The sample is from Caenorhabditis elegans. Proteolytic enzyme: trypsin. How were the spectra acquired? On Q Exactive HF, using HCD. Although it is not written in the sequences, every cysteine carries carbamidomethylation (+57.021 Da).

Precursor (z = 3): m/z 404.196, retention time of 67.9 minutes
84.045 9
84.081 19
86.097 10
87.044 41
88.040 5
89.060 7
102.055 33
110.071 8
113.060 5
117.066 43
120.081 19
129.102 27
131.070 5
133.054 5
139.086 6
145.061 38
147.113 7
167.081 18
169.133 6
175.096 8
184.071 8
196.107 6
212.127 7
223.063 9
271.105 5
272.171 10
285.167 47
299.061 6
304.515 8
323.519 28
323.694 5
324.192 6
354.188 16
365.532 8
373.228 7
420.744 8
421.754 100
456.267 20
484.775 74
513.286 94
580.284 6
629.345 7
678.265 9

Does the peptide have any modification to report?
Yes. Modification(s): phosphorylation on S4.

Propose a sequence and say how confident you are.
SGGS[Phospho]PVFARPR (confidence 99%)

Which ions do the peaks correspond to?
mz,ion
117.066,a2
120.081,imm F
145.061,b2
184.071,b3-18
271.105,b4-98
272.171,y2
323.694,y5(2+)
373.228,y6(2+)
421.754,y7(2+)
456.267,y8-98(2+)
484.775,y9-98(2+)
513.286,y10-98(2+)

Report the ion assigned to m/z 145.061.
The annotation at m/z 145.061 is b2, which stands for the first 2 residues (SG), charge 1+.

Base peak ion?
m/z 421.754 is y7(2+): the last 7 residues (PVFARPR), charge 2+.

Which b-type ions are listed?
b2.